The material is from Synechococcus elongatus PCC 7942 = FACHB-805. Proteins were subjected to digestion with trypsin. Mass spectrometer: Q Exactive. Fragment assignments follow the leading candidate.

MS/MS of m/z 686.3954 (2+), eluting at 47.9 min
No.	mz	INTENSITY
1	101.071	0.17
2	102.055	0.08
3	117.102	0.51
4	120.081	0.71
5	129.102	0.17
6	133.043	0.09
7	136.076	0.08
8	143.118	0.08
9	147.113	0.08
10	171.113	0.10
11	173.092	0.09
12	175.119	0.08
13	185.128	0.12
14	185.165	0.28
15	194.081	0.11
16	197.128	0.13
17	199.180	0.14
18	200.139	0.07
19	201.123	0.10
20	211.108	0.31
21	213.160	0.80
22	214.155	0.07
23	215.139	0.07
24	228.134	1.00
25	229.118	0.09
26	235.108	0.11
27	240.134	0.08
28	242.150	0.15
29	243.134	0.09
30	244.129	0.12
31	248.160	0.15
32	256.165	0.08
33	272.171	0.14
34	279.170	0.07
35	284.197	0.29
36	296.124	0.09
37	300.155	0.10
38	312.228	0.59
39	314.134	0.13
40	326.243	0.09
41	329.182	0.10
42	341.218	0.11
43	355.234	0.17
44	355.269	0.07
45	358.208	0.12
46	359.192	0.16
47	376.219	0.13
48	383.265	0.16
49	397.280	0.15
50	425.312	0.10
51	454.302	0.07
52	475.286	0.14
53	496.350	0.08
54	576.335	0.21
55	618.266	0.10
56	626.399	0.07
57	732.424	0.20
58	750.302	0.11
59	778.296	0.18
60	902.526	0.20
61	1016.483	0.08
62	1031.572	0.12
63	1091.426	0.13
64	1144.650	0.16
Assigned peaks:
| m/z | ion |
|---|---|
| 147.113 | y1 |
| 248.160 | y2 |
| 376.219 | y3 |
| 475.286 | y4 |
| 576.335 | y5 |
| 732.424 | y7 |
| 902.526 | y9 |
| 1031.572 | y10 |
| 1144.650 | y11 |
| 228.134 | b2 |
| 341.218 | b3 |
| 129.102 | y1-18 |
| 358.208 | y3-18 |
| 359.192 | y3-17 |
| 211.108 | b2-17 |
| 200.139 | a2 |
| 300.155 | int. LEG |
| 329.182 | int. TVQ |
| 101.071 | imm(Q) |
| 102.055 | imm(E) |
Best match: VQLEGLGVTVQTK
Estimated confidence: 0.99
Molecular formula: C60H106N16O20 | Precursor error: -0.5 ppm | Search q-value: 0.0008 | Observed mass: 1370.776 Da | Cleavage: one end was not made by the enzyme